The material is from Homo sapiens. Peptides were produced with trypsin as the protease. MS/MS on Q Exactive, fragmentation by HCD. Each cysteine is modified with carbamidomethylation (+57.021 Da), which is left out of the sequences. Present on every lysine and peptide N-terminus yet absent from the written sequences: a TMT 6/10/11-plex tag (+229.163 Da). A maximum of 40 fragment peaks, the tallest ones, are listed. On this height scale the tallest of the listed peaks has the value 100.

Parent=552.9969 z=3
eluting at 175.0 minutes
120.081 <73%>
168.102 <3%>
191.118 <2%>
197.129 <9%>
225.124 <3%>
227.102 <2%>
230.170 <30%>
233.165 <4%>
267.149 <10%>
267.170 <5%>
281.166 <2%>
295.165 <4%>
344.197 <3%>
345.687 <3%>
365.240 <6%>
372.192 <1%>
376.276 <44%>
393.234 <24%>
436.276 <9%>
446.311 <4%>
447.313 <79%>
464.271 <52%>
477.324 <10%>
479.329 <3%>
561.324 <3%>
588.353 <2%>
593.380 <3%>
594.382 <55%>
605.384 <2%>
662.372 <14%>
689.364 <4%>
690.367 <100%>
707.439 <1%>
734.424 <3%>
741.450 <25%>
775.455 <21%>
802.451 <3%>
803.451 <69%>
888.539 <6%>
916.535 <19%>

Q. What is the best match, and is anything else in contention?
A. YAPELLFFAK
Reliability: near certain

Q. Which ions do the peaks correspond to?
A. 120.081 [imm F] | 227.102 [int(PE)] | 230.170 [intact tag] | 365.240 [a1] | 376.276 [y1] | 393.234 [b1] | 436.276 [a2] | 447.313 [y2] | 464.271 [b2] | 561.324 [b3] | 588.353 [y8-18^2] | 594.382 [y3] | 662.372 [a4] | 690.367 [b4] | 741.450 [y4] | 775.455 [a5] | 803.451 [b5] | 888.539 [a6] | 916.535 [b6]

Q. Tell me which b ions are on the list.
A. b1, b2, b3, b4, b5 and b6.